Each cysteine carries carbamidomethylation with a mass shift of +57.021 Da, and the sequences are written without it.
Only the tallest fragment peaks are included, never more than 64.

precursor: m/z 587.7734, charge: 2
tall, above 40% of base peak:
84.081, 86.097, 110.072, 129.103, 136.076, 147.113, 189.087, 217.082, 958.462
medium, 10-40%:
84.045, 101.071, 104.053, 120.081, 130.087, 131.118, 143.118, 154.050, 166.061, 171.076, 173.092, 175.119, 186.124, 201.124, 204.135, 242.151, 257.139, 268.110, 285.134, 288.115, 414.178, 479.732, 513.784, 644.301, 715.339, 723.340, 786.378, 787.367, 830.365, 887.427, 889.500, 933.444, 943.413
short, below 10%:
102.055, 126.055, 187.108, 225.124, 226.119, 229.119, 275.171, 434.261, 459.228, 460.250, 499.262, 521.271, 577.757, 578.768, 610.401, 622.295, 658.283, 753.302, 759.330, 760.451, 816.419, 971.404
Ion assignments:
y1	147.113
y2	204.135
y3	275.171
y6	644.301
y7	715.339
y8	786.378
y9	887.427
y10	958.462
y10 2+	479.732
b2	217.082
b3	288.115
b8	753.302
b10	971.404
y1-H2O	129.103
y1-NH3	130.087
y2-H2O	186.124
y2-NH3	187.108
a2	189.087
a10	943.413
precursor-H2O 2+	578.768
imm E-H2O	84.045
imm K-NH3	84.081
imm E	102.055
imm F	120.081
Top candidate: SEATAAAEFAGK, carrying a sodium ion in place of a proton (+21.982 Da) at an undetermined site - 90%
Protein's organism: Dreissena polymorpha
Measured neutral mass: 1173.532 Da

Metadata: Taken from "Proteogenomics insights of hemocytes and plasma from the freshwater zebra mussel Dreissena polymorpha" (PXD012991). The sample under study is from Dreissena polymorpha. Protease used: trypsin. Analysis was carried out on Q Exactive.